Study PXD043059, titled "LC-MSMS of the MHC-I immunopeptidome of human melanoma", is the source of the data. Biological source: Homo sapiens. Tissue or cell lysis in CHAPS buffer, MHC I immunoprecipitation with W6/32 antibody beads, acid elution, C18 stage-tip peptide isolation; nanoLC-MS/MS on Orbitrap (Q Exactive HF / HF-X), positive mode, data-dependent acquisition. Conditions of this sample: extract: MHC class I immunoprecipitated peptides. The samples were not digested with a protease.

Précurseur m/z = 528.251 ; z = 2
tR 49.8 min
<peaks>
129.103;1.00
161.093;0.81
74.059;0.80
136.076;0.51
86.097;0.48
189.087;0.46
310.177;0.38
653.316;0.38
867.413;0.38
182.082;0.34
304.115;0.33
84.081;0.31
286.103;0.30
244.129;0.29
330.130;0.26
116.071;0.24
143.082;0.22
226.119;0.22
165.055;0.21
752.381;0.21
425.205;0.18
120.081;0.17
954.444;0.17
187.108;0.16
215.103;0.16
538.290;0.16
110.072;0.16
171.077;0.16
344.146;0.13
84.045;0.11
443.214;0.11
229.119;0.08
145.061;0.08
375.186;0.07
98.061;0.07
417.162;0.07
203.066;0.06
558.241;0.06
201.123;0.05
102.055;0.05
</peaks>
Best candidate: TSDVDLDKY
Confidence in the match: 0.99
Mods: none
Calculated mass: 1054.4819 Da
Share of listed intensity explained: 74%
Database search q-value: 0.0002
Source protein: SPRY domain-containing SOCS box protein 3 (SPSB3, Q6PJ21)
Organism: Homo sapiens
Stretches of unproven order: none
Ions assigned:
y1 182.082
y2 310.177
y3 425.205
y4 538.290
y5 653.316
y6 752.381
y7 867.413
y8 954.444
b2 189.087
b3 304.115
b2-H2O 171.077
b3-H2O 286.103
a1 74.059
a2 161.093
DV-CO internal 187.108
DL-CO internal 201.123
SD internal 203.066
DV internal 215.103
DL internal 229.119
DK internal 244.129
DVD internal 330.130
DLD internal 344.146
SDVD internal 417.162
DVDL internal 443.214
Imm-K-NH3 84.081
Imm-L/I 86.097
Imm-Y 136.076